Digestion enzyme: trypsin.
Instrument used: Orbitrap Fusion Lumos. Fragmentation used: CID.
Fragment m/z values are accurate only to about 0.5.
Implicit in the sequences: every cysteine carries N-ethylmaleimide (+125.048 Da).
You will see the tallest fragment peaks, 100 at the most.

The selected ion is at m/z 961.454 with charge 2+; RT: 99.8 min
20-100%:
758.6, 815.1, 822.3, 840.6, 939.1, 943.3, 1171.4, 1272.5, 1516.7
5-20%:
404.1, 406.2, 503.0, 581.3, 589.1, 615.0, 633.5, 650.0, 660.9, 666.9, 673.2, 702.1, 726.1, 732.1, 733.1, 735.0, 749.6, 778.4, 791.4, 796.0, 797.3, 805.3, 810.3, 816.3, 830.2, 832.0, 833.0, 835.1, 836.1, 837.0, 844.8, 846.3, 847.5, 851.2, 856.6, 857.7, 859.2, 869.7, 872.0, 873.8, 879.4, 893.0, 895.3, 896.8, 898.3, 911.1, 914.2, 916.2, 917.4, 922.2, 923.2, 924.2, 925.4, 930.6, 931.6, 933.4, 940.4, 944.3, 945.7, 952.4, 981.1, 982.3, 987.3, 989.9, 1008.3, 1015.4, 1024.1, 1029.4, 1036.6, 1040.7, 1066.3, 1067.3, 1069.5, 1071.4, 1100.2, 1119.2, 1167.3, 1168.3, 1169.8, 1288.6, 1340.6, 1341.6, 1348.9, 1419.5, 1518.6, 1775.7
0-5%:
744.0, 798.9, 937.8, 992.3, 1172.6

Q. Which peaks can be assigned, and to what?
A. 404.1 y4, 735.0 y7, 822.3 y8, 1008.3 y10, 1171.4 y11, 1272.5 y12, 1516.7 y14, 758.6 y14++, 815.1 y15++, 406.2 b3, 914.2 b7, 1029.4 b8, 1288.6 b11, 1518.6 b13, 805.3 y8-NH3, 733.1 b6-H2O, 952.4 prec-H2O++, 1172.6 y11 13C

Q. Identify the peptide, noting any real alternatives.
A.
* YELPFTYDASTMVASAR, 99%